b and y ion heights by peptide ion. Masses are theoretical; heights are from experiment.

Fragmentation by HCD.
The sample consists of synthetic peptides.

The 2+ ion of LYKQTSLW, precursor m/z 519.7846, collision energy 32
[205.097, 100] y1+
[277.155, 9] b2+
[318.181, 17] y2+
[506.261, 5] y4+
[533.308, 12] b4+
[634.356, 7] b5+
[721.388, 31] b6+
[762.414, 58] y6+
[834.472, 14] b7+
[925.478, 19] y7+

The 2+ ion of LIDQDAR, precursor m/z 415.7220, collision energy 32
[175.119, 8] y1+
[227.175, 6] b2+
[246.156, 55] y2+
[361.183, 5] y3+
[489.242, 29] y4+
[604.269, 100] y5+
[717.353, 24] y6+

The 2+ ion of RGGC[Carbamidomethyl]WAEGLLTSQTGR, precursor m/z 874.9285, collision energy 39
[175.119, 96] y1+
[232.140, 20] y2+
[333.188, 15] y3+
[437.685, 17] b8++
[494.227, 12] b9++
[548.279, 29] y5+
[617.261, 13] b5+
[649.326, 34] y6+
[688.298, 32] b6+
[762.410, 45] y7+
[817.341, 70] b7+
[932.516, 66] y9+
[987.447, 100] b9+
[1061.559, 40] y10+
[1100.531, 43] b10+
[1132.596, 41] y11+
[1201.578, 17] b11+
[1288.610, 18] b12+
[1318.675, 26] y12+
[1416.669, 15] b13+
[1535.727, 14] y14+
[1592.749, 23] y15+

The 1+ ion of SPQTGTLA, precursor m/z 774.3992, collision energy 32
[185.092, 54] b2+
[203.139, 18] y2+
[313.151, 65] b3+
[414.198, 100] b4+
[462.256, 32] y5+
[471.220, 46] b5+
[572.267, 90] b6+
[685.352, 44] b7+
[687.367, 47] y7+

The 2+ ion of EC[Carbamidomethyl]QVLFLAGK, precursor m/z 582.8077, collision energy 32
[147.113, 16] y1+
[204.134, 38] y2+
[275.171, 64] y3+
[290.081, 20] b2+
[374.242, 12] y7++
[388.255, 49] y4+
[418.139, 8] b3+
[517.208, 3] b4+
[518.286, 7] y9++
[535.324, 73] y5+
[630.292, 2] b5+
[648.408, 100] y6+
[747.476, 56] y7+
[875.535, 41] y8+

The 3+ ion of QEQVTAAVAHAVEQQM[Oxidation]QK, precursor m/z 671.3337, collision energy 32
[147.113, 13] y1+
[258.108, 43] b2+
[275.171, 8] y2+
[275.636, 1] y4++
[386.167, 16] b3+
[422.207, 18] y3+
[485.235, 3] b4+
[550.265, 14] y4+
[557.769, 42] y9++
[586.283, 3] b5+
[593.288, 20] y10++
[642.822, 18] y11++
[678.324, 46] y5+
[713.859, 42] y13++
[728.357, 1] b7+
[731.868, 1] b14++
[764.383, 100] y14++
[807.367, 27] y6+
[813.917, 33] y15++
[877.946, 15] y16++
[906.435, 35] y7+
[933.444, 3] b17++
[942.468, 4] y17++
[977.472, 44] y8+
[1106.559, 4] b11+
[1114.531, 25] y9+
[1185.568, 16] y10+
[1284.636, 5] y11+

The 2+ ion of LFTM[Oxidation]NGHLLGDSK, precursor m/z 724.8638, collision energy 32
[147.113, 23] y1+
[234.145, 100] y2+
[261.160, 36] b2+
[349.172, 8] y3+
[362.207, 37] b3+
[406.193, 39] y4+
[519.277, 28] y5+
[544.264, 19] y10++
[594.788, 37] y11++
[632.361, 31] y6+
[668.322, 27] y12++
[769.420, 11] y7+
[817.366, 6] b7+
[826.442, 28] y8+
[930.450, 25] b8+
[940.485, 29] y9+
[1087.520, 10] y10+
[1188.568, 35] y11+
[1215.583, 11] b11+

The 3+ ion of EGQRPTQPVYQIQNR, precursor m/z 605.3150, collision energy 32
[175.119, 10] y1+
[289.162, 9] y2+
[315.130, 3] b3+
[399.199, 16] b7++
[411.217, 4] y6++
[417.220, 24] y3+
[447.725, 17] b8++
[471.231, 5] b4+
[497.259, 5] b9++
[509.277, 11] y8++
[530.305, 35] y4+
[578.791, 2] b10++
[658.363, 34] y5+
[669.331, 8] b6+
[750.408, 4] y12++
[797.390, 59] b7+
[821.426, 100] y6+
[920.495, 8] y7+
[993.511, 13] b9+
[1017.548, 24] y8+
[1156.575, 3] b10+